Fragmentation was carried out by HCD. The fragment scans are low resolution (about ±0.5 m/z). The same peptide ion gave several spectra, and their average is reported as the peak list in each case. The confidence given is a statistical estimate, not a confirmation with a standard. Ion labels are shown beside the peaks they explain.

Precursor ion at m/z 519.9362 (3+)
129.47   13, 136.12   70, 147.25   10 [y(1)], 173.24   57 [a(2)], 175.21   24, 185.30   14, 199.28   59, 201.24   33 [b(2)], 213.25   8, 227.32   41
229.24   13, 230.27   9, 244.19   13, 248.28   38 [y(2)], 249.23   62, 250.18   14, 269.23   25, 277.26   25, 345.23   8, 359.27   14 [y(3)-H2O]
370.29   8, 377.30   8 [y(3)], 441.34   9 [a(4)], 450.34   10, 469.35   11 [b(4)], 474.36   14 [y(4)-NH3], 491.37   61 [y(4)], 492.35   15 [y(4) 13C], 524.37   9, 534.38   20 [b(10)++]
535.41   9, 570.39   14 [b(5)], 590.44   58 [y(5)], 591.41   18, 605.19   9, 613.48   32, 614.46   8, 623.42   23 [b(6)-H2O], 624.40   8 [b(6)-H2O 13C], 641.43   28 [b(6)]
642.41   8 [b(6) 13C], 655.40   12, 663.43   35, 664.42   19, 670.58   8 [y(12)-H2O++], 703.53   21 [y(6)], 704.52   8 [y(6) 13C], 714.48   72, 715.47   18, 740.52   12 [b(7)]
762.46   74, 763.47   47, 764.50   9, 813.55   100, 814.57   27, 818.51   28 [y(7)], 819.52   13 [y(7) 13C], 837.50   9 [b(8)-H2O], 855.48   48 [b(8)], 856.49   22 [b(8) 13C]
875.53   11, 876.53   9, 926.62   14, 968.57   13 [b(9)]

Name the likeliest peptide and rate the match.
SLMHTAVDLVNETK
Match confidence: almost certain

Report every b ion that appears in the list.
b2, b4, b5, b6, b7, b8, b9 and b10.

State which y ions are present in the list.
y1, y2, y3, y4, y5, y6 and y7.

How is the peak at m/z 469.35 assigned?
Peak m/z 469.35 -> b(4): the first 4 residues (SLMH), charge 1+.